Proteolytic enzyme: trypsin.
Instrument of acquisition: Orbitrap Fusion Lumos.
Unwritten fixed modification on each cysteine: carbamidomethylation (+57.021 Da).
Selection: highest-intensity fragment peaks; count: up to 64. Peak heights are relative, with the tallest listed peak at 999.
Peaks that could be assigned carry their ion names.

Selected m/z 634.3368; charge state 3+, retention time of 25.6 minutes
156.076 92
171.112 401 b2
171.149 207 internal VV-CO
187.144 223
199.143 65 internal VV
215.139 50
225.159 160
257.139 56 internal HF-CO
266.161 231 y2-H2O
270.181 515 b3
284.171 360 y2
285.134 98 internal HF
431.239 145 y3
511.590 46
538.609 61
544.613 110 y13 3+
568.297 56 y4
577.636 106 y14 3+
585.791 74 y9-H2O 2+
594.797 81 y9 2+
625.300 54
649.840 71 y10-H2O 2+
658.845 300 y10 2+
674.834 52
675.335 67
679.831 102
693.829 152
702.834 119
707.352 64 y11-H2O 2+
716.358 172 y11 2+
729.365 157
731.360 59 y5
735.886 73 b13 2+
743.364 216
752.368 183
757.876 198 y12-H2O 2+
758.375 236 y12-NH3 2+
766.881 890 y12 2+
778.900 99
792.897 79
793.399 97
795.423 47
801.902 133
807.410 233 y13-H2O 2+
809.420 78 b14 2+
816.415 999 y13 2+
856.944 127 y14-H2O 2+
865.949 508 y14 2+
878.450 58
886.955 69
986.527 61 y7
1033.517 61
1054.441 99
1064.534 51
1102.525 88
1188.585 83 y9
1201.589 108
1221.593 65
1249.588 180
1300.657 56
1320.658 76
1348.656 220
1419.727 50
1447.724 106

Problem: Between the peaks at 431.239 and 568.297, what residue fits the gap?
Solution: The observed gap, 137.058, agrees with the residue mass of histidine (H), 137.059.

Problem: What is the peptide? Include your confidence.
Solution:
1. GLVVTDKSDRVYHFHK	99%